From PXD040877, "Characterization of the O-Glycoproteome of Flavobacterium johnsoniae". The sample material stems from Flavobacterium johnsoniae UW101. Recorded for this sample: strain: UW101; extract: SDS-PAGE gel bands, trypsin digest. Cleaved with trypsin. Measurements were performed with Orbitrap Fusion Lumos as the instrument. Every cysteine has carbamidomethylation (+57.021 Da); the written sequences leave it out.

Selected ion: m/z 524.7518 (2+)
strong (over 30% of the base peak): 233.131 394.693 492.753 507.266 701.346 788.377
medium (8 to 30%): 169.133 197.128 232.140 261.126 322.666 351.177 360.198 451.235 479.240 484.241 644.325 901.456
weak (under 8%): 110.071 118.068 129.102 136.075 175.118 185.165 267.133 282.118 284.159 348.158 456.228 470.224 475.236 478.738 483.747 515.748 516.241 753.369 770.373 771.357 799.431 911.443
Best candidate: M(+15.99)LSGHFQGR (0.99)
Mods: oxidation on M1
Theoretical neutral mass: 1047.4920 Da
Intensity explained: 80%
Bond coverage: 8 of 8
Protein: O-methyltransferase, family 3 (Fjoh_1776, A5FJ13)
Species: Flavobacterium johnsoniae
Residues the ladder does not order: none
Ions assigned:
110.071	imm(H)
175.118	y1
197.128	b2-CH4SO
232.140	y2
233.131	a2
261.126	b2
282.118	SGH internal
284.159	b3-CH4SO
322.666	y5²⁺
348.158	b3
351.177	y6²⁺
360.198	y3
394.693	y7²⁺
451.235	y8²⁺
492.753	precursor-CH4SO²⁺
507.266	y4
515.748	precursor-H2O²⁺
516.241	precursor-NH3²⁺
644.325	y5
701.346	y6
753.369	b7-CH4SO
770.373	y7-H2O
771.357	y7-NH3
788.377	y7
901.456	y8